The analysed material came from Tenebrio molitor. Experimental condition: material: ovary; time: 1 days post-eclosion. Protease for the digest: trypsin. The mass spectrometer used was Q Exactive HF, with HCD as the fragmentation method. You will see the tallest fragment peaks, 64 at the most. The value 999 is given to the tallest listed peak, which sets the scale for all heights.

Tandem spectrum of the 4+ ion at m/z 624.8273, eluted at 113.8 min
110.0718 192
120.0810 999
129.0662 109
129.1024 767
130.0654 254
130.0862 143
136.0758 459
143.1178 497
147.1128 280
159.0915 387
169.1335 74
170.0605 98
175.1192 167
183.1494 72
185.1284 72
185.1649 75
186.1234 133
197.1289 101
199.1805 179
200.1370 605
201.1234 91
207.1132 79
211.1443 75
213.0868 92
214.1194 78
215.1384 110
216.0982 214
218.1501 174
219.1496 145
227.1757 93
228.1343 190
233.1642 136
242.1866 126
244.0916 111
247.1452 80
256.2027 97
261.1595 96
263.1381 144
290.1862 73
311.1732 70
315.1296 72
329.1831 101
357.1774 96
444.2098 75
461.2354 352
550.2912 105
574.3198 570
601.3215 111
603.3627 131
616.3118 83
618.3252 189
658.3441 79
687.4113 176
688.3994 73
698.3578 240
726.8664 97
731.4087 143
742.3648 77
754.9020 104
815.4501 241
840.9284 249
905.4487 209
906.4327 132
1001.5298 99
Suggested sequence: KLETELQTLHSDLD[Carbamidomethyl]ELLNEAK [low] or KLETELQTLHSDLDE[Carbamidomethyl]LLNEAK [very low] or KLETELQTLH[Carbamidomethyl]SDLDELLNEAK [very low] or [Carbamidomethyl]-KLETELQTLHSDLDELLNEAK [very low]
The peaks do not settle the modification site.
Observed mass: 2495.280 Da
Peak assignments (top candidate): 147.1128 -> y1; 218.1501 -> y2; 461.2354 -> y4; 574.3198 -> y5; 242.1866 -> b2; 601.3215 -> b5; 698.3578 -> b12++; 754.9020 -> b13++; 840.9284 -> b14++; 905.4487 -> b15++; 129.1024 -> y1-H2O; 130.0862 -> y1-NH3; 201.1234 -> y2-NH3; 329.1831 -> y3-H2O; 444.2098 -> y4-NH3; 315.1296 -> internal-NEA; 357.1774 -> internal-LNE; 110.0718 -> imm H